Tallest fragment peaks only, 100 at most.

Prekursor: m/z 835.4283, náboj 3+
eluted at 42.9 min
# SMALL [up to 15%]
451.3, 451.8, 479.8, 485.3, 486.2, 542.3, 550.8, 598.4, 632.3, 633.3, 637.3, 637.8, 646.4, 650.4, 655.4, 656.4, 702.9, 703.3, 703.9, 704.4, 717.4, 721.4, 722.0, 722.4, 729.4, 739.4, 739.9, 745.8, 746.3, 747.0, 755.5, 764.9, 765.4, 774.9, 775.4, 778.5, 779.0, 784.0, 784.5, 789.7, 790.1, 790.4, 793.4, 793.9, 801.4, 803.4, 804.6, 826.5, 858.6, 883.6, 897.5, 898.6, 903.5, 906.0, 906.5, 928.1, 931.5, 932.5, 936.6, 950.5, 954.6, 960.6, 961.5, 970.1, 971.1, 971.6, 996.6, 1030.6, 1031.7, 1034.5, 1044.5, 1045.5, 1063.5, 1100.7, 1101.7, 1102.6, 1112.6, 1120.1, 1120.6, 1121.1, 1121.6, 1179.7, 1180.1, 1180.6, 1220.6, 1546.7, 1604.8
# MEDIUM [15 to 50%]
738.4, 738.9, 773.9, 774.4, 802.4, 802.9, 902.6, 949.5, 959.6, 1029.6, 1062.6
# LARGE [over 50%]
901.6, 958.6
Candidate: EYEEVADIIGTALAAGPSADVTALK [secure, 99%]
Elemental formula: C110H178N26O40
Calculated mass: 2503.2694 Da
Intensity explained: 56%
Backbone bonds with an ion: 10 of 24
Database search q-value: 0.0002
Measured neutral mass: 2503.263 Da
Order taken from the database: E1-V5, D7-I8, G10-T11, A12-L13, P17-S18, A19-K25
Interpreted peaks: y7 at 717.4 | y9 at 901.6 | y9++ at 451.3 | y10 at 958.6 | y11 at 1029.6 | y12 at 1100.7 | y16++ at 722.0 | y17++ at 778.5 | y20++ at 928.1 | b5 at 650.4 | b6 at 721.4 | b8 at 949.5 | b9 at 1062.6 | b11 at 1220.6 | b13++ at 702.9 | b14++ at 738.4 | b15 at 1546.7 | b15++ at 773.9 | b16++ at 802.4 | b5-H2O at 632.3 | b6-H2O at 703.3 | b8-H2O at 931.5 | y9 13C at 902.6 | b8 13C at 950.5 | y10 13C at 959.6 | y11 13C at 1030.6 | b9 13C at 1063.5 | y12 13C at 1101.7

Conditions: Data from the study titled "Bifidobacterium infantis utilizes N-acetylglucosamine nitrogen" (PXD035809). Species in the dataset: Bifidobacterium longum subsp. infantis and Bifidobacterium longum subsp. infantis ATCC 15697 = JCM 1222 = DSM 20088. The sample: strain: ATCC 15697 (UMA 272); material: cells; medium: modified MRS with L-cysteine 0.03% only; time: mid-exponential phase. The protease here was trypsin. The instrument was Orbitrap Fusion. Fragment m/z values are accurate only to about 0.5.